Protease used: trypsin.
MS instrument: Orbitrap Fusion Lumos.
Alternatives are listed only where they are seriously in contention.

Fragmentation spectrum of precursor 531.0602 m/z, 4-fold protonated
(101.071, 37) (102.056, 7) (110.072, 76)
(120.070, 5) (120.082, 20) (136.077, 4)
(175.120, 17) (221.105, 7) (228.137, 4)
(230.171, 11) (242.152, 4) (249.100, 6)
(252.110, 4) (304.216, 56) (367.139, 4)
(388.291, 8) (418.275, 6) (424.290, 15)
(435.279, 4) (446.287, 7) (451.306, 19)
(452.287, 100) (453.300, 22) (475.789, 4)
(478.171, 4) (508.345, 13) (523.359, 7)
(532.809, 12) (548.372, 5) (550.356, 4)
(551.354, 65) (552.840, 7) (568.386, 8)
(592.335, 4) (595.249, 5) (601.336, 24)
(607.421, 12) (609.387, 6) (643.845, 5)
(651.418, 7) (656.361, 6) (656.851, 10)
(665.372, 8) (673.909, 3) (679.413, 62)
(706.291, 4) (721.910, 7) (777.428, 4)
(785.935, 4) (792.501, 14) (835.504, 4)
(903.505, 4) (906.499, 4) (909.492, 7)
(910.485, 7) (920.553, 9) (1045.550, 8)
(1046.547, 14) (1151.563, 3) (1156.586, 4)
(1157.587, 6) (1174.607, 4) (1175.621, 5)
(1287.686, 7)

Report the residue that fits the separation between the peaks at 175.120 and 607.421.
Observed 432.301, residue mass 432.302, matched to lysine (K) with a TMTpro tag.

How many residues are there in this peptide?
Number of residues: 12.

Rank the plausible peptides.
{"(tmtpro)-FVQLQHNDIDK(tmtpro)R": "99%"}

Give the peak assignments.
101.071 [Q immonium]; 110.072 [H immonium]; 120.082 [F immonium]; 175.120 [y1]; 228.137 [VQ internal]; 242.152 [QL internal]; 252.110 [HN internal]; 304.216 [y2++]; 367.139 [HND internal]; 418.275 [y4++]; 424.290 [a1]; 452.287 [b1]; 475.789 [y5++]; 523.359 [a2]; 532.809 [y6++]; 551.354 [b2]; 592.335 [y7-H2O++]; 601.336 [y7++]; 607.421 [y2]; 643.845 [b8++]; 651.418 [a3]; 656.361 [y8-H2O++]; 656.851 [y8-NH3++]; 665.372 [y8++]; 679.413 [b3]; 721.910 [y9++]; 777.428 [y10-NH3++]; 785.935 [y10++]; 792.501 [b4]; 920.553 [b5]

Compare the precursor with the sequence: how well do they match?
Expected m/z 531.0570; deviation +6.1 ppm.

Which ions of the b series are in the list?
b1, b2, b3, b4, b5 and b8.